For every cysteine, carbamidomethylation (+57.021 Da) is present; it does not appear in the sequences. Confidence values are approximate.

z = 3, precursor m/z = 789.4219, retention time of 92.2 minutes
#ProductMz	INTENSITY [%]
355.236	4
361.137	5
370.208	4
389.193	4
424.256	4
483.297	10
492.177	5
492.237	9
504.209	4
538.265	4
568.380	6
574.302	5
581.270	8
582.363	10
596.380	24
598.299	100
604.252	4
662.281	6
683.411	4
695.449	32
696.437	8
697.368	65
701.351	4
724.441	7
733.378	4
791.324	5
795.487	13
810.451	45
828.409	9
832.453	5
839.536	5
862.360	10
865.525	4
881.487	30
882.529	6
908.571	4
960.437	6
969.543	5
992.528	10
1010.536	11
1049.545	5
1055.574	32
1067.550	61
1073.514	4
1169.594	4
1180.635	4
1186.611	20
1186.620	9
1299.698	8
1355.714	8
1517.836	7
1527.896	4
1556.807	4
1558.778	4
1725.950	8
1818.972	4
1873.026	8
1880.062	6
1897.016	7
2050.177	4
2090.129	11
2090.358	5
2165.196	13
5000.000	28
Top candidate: ILQQLVTSGDMIGEALVPYYR
ID confidence: near certain
Could also be: nothing close
Modifications: none
Backbone bonds with an ion: 12 of 20
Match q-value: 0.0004
Observed mass: 2365.244 Da
Order not fixed by the main ion series: I1-Q3, T7-D10, P18-R21
Ions assigned: 355.236 b3, 361.137 int(TSGD), 370.208 int(LQQ), 483.297 b4, 568.380 a5, 581.270 y4-NH3, 596.380 b5, 598.299 y4, 695.449 b6, 697.368 y5, 810.451 y6, 865.525 b8-H2O, 881.487 y7, 992.528 y8-H2O, 1010.536 y8, 1049.545 y9-H2O, 1055.574 b10, 1067.550 y9, 1169.594 b11-NH3, 1180.635 y10, 1186.611 b11, 1299.698 b12, 1556.807 b15

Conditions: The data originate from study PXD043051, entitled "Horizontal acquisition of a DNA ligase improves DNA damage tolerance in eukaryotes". The biological material was derived from Adineta vaga. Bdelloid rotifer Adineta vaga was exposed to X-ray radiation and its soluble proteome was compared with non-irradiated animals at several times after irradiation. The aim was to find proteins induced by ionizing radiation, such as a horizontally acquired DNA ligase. The sample: material: whole animal soluble protein extract. The sample was digested using trypsin. The experiment used timsTOF Pro as its mass spectrometer.